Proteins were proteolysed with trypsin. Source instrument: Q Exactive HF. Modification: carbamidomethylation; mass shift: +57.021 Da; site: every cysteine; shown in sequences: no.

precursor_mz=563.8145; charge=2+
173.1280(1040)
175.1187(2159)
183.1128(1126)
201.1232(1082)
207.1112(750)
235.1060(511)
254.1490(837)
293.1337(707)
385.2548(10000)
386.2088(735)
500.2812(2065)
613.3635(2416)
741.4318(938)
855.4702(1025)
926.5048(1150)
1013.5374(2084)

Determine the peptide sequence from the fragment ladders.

Precursor (2+) at m/z 563.8145: neutral mass 1125.614 Da.

With water plus a proton (19.018) as the starting point, the y ladder from the C-terminus reads:
y1 175.1187: +156.1009 = R
y3 385.2548: +210.1361 = a gap that fits L/I + P (order open)
y4 500.2812: +115.0264 = D
y5 613.3635: +113.0823 = L/I
y6 741.4318: +128.0683 = Q
y7 855.4702: +114.0384 = N
y8 926.5048: +71.0346 = A
y9 1013.5374: +87.0326 = S
Mass difference, last y ion to MH+: 113.08 = L/I

b ladder, read from the N-terminal end, beginning with a proton (1.007):
b2 201.1232: +200.1159 = a gap that fits L/I + S, or T + V (order open)
b4 386.2088: +185.0856 = a gap that fits A + N, or G + Q (order open)

Partial sequence: LSANQLD<gap 210.1361>R. Each L may be isoleucine.

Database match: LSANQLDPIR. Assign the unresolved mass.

210.1361 Da is PI, whose residues add up to 210.137.
Total: 1125.614 Da calculated, 1125.614 Da from the precursor.

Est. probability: 99%
Peak identities: y3 = 385.2548, y5 = 613.3635, y1 = 175.1187, y9 = 1013.5374, y4 = 500.2812, y8 = 926.5048, b2-18 = 183.1128, b2 = 201.1232, a2 = 173.1280, y7 = 855.4702, y6 = 741.4318, b3-18 = 254.1490, b4 = 386.2088